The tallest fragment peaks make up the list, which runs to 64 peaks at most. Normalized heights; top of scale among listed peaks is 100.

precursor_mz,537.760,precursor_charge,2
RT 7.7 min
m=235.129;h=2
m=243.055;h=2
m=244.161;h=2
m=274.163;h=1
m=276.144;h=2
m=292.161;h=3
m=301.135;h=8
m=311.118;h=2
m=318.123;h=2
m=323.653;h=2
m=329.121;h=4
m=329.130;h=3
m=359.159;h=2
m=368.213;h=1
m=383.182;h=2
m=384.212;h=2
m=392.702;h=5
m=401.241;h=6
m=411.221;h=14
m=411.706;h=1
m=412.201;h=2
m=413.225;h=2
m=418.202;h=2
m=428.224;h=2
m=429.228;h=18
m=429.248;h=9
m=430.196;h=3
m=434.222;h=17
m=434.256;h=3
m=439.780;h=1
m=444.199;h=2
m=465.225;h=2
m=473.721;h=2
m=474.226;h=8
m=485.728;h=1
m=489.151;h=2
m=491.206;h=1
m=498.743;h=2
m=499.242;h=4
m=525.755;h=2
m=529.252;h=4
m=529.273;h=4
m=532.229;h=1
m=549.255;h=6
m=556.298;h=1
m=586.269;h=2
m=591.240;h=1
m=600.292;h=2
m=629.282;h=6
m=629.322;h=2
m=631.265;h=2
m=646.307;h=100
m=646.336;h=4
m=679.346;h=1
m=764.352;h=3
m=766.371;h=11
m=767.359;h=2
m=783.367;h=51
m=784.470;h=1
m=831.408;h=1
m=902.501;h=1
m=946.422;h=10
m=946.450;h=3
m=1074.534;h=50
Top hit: KYHPDVC(cam)R
How sure: 99%
Modifications: carbamidomethylation on C7; Monoisotopic mass: 1073.5076 Da; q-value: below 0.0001; Neutral mass: 1073.505 Da; Order taken from the database: V6-R8
Fragment ions:
ion	m/z
b2	292.16
int(YH)	301.14
y2-NH3	318.12
y5++	323.65
y6-H2O++	383.18
a3	401.24
b3-H2O	411.22
b3-NH3	412.20
b3	429.23
y3	434.22
y7++	473.72
precursor-NH3++	529.25
y4-NH3	532.23
y4	549.26
y5-NH3	629.28
y5	646.31
y6	783.37
y7	946.42

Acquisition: Organism: Arabidopsis thaliana. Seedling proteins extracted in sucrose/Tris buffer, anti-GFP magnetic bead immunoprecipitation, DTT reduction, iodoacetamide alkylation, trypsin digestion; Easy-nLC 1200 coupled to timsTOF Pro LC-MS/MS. Conditions of this sample: material: seedlings; time: 10 days; extract: anti-GFP immunoprecipitation. Enzyme: trypsin. For these measurements the instrument was timsTOF Pro and fragmentation was done by CID.